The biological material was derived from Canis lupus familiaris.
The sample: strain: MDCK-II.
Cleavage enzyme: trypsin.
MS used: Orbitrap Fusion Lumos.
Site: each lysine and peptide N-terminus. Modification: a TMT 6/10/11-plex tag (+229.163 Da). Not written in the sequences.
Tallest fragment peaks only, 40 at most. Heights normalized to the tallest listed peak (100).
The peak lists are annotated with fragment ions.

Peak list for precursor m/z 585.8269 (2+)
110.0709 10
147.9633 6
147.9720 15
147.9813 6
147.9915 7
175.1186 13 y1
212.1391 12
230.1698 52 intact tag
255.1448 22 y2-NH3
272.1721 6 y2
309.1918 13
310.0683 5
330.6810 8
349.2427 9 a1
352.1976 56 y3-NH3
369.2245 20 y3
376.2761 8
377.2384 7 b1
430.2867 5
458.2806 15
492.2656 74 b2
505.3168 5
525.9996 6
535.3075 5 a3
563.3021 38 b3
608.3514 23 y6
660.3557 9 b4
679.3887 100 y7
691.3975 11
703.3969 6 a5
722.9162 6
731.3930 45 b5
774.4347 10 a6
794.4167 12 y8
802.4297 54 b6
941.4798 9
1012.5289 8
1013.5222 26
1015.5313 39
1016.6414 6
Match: FDAPAAPPR
Assignment confidence: 99%
Also possible: none
Modified residues: only the fixed ones; Chemical formula: C51[13C]4H84N13[15N]O14; Calculated monoisotopic mass: 1169.6396 Da; Explained intensity: 71%; Bond coverage: 8 of 8; Species: Canis lupus; Neutral mass: 1169.639 Da; Residues whose order the peaks leave open: none